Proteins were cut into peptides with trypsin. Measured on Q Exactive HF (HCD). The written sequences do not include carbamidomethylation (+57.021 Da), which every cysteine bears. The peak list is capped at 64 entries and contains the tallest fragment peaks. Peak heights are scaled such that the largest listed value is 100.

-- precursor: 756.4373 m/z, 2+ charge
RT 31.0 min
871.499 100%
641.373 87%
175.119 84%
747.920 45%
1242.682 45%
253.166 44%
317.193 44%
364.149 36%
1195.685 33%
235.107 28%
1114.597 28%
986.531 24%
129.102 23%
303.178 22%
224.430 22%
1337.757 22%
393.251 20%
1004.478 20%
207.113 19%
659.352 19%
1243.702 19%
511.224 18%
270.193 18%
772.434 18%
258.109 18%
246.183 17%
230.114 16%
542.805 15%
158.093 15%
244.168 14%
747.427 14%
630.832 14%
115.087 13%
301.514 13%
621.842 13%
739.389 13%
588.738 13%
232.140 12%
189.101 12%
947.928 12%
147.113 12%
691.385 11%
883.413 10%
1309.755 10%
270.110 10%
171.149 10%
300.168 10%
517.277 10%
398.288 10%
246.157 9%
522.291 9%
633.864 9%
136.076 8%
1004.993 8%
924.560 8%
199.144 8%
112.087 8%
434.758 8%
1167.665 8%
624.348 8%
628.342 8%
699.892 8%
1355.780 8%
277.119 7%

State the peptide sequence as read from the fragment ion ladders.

Precursor record: m/z 756.4373 | charge 2+ | neutral mass 1510.860 Da.

y series from the C-terminal end, starting value H2O + H+ (19.018):
y1 175.119: +156.101 = R
y2 246.157: +71.038 = A
y3 317.193: +71.036 = A
y5 517.277: +200.084 = possibly A + E (order not shown)
y7 659.352: +142.075 = possibly A + A
y8 772.434: +113.082 = L/I
y9 871.499: +99.065 = V
y10 986.531: +115.032 = D
y11 1114.597: +128.066 = Q
y12 1242.682: +128.085 = K
Between the last y ion and the whole peptide (MH+): 269.19 = possibly L/I + R (order not shown)

b series, N-terminal residue first, counted from a proton (1.007):
b2 270.193: +269.186 = possibly L/I + R (order not shown)
b3 398.288: +128.095 = K
b5 641.373: +243.085 = possibly D + Q, or E + N, or G + W (order not shown)
b? 924.560: +283.187 = an open gap
b? 1195.685: +271.125 = possibly D + R (order not shown)
b? 1337.757: +142.072 = possibly A + A
Beyond the last b ion, up to the whole peptide (MH+, less water): 156.10 = R

The complement of y 659.352 lies 71.04 from b 924.560: A
The complement of y 517.277 lies 71.04 from b 924.560: A

Partial sequence: {269.186}KQDVLAA{200.084}AAR. I and L are not distinguished.

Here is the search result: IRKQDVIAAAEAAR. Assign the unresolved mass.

Gap 269.186 -> IR (269.185)
Gap 200.084 -> AE (200.080)
Whole peptide: calculated 1510.858 Da, measured 1510.860.

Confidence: 99%
Peak annotations: 871.499 y9 | 641.373 b5 | 175.119 y1 | 747.920 parent-NH3 2+ | 1242.682 y12 | 253.166 b2-NH3 | 317.193 y3 | 1195.685 b11 | 1114.597 y11 | 986.531 y10 | 1337.757 b13 | 659.352 y7 | 270.193 b2 | 772.434 y8 | 158.093 y1-NH3 | 747.427 parent-H2O 2+ | 621.842 y12 2+ | 691.385 y13-NH3 2+ | 1309.755 a13 | 300.168 y3-NH3 | 517.277 y5 | 398.288 b3 | 246.157 y2 | 633.864 b12 2+ | 924.560 b8 | 112.087 Imm-R-NH3 | 624.348 b5-NH3 | 699.892 y13 2+